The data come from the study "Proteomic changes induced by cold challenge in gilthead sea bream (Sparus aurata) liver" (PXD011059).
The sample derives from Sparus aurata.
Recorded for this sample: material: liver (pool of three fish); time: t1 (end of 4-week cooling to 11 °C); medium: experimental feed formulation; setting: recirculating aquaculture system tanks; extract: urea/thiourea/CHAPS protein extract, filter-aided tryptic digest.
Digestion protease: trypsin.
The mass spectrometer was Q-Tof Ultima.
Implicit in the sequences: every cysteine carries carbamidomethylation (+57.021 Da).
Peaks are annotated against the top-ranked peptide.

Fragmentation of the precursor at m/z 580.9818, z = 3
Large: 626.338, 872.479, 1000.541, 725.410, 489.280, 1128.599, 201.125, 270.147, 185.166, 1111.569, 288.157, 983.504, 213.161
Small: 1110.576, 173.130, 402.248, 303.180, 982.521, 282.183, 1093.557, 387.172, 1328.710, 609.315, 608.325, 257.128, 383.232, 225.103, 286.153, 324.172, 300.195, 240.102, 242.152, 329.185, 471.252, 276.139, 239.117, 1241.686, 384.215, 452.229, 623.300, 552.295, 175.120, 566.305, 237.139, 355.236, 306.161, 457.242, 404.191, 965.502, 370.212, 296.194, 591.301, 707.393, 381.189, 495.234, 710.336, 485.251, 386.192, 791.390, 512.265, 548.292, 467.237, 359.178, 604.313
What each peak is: 173.130 is internal SL-CO | 175.120 is y(1) | 185.166 is a(2) | 201.125 is internal SL | 213.161 is b(2) | 242.152 is internal LQ | 257.128 is internal QQ | 270.147 is internal SLS-H2O | 282.183 is b(3)-H2O | 286.153 is y(3)-NH3 | 288.157 is internal SLS | 300.195 is b(3) | 303.180 is y(3) | 329.185 is internal SLQ | 370.212 is internal LQQ | 381.189 is internal HSVG | 402.248 is y(4) | 457.242 is internal SLQQ | 489.280 is y(5) | 512.265 is internal QFVH | 608.325 is y(6)-H2O | 609.315 is y(6)-NH3 | 626.338 is y(6) | 707.393 is y(7)-H2O | 725.410 is y(7) | 872.479 is y(8) | 982.521 is y(9)-H2O | 983.504 is y(9)-NH3 | 1000.541 is y(9) | 1111.569 is y(10)-NH3 | 1128.599 is y(10) | 1241.686 is y(11) | 1328.710 is y(12)
Matches: {"LVSLSLQQFVHSVGAR": 0.99}
Theoretical neutral mass: 1739.9683 Da | Share of listed intensity explained: 77% | Bonds covered: 13 of 15 | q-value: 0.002 | Taxon: Sparus aurata | Observed mass: 1739.924 Da